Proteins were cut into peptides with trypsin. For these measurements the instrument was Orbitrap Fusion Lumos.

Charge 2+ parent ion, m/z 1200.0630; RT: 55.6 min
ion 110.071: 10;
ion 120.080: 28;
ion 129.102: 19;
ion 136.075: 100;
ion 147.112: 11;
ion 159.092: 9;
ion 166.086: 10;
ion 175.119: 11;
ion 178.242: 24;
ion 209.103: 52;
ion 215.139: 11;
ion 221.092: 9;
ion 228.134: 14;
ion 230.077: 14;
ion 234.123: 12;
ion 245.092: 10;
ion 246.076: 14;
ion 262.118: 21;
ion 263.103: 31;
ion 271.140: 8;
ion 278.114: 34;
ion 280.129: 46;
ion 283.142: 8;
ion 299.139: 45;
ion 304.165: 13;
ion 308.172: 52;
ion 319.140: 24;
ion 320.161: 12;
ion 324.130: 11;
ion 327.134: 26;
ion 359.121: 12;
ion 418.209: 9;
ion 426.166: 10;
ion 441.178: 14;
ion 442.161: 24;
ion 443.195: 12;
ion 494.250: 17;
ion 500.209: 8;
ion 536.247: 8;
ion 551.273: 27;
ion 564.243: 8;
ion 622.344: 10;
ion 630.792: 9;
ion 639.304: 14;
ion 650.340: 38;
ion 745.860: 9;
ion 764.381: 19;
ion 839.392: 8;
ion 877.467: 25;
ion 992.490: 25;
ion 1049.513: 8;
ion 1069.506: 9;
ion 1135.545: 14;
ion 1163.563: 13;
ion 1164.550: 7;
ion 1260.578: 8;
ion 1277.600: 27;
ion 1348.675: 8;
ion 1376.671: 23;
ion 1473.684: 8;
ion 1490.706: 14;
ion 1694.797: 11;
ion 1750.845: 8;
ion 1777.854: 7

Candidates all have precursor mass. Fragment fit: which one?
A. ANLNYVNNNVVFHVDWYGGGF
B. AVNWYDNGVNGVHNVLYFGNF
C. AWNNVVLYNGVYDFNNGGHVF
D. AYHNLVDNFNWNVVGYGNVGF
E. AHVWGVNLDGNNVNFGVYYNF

Pick E, AHVWGVNLDGNNVNFGVYYNF. The b and y ions that match come to 4 for A, 3 for B, 2 for C, 2 for D and 20 for E.

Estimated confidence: firm, 99%
Annotation:
- immonium Y, 136.08
- b(3), 308.17
- b(2), 209.10
- y(2), 280.13
- int(YY-CO), 299.14
- b(6), 650.34
- int(YN), 278.11
- y(2)-NH3, 263.10
- immonium F, 120.08
- b(12), 1277.60
- b(5), 551.27
- int(YY), 327.13
- b(9), 992.49
- b(8), 877.47
- int(NFG), 319.14
- b(13), 1376.67
- y(2)-H2O, 262.12
- b(7), 764.38
- b(4), 494.25
- int(NL), 228.13
- int(YYN), 441.18
- b(12)++, 639.30
- b(14), 1490.71
- b(11), 1163.56
- int(FGV), 304.17
- y(3), 443.20
- int(GVY), 320.16
- b(16), 1694.80
- immonium H, 110.07
- y(3)-NH3, 426.17
- a(6), 622.34
- y(1), 166.09
- b(12)-NH3++, 630.79
- immonium W, 159.09
- int(VNFG), 418.21
- b(14)++, 745.86
- b(16)-NH3++, 839.39
- b(12)-NH3, 1260.58
- int(GVN), 271.14
- b(14)-NH3, 1473.68
- b(10), 1049.51
- a(13), 1348.68
- y(20)++, 1164.55